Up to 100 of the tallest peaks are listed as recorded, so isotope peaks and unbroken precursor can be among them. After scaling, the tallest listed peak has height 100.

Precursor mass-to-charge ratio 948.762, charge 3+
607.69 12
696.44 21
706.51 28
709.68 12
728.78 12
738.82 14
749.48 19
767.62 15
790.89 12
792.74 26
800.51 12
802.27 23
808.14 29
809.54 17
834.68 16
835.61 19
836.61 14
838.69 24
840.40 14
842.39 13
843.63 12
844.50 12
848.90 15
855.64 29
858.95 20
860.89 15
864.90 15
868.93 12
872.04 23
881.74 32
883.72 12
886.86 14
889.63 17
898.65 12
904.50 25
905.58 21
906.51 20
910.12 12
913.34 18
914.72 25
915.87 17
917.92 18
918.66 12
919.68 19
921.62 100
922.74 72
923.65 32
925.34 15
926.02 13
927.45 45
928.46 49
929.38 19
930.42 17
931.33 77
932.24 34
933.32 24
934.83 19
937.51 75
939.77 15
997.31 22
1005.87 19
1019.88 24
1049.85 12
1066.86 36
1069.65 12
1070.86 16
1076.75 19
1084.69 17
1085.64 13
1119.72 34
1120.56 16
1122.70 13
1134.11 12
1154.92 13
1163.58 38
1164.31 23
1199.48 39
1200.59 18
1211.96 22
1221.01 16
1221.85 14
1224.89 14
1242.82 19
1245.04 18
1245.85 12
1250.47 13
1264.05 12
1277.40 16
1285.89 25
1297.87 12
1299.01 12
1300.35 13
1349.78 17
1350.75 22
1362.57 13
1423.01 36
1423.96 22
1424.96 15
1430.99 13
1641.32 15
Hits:
* HTEALNAVTEFLEM(+15.99)GTYSQWDEEK | fairly confident
Modified residues: oxidation on M14
Chemical formula: C124H182N30O45S
Calculated monoisotopic mass: 2843.2596 Da
Matched intensity: 22%
Cleavages seen: 11 of 23
Measured neutral mass: 2843.264 Da
Order taken from the database: H1-T9, L12-E13, G15-T16, W20-D21
Peaks accounted for:
| m/z | ion |
|---|---|
| 706.51 | y5+ |
| 834.68 | y6+ |
| 921.62 | y7+ |
| 1084.69 | y8+ |
| 1242.82 | y10+ |
| 937.51 | b9+ |
| 1066.86 | b10+ |
| 607.69 | b11++ |
| 728.78 | b13++ |
| 802.27 | b14++ |
| 1221.01 | b21++ |
| 1349.78 | b23++ |
| 919.68 | b9-H2O+ |
| 922.74 | y7+ isotope |
| 1085.64 | y8+ isotope |

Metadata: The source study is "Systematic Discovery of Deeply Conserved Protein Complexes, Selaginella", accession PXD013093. Sampled organism(s): Selaginella moellendorffii. The proteins were cleaved with trypsin. Instrument for these spectra: Orbitrap Fusion Lumos. The fragment scans are low resolution (about ±0.5 m/z).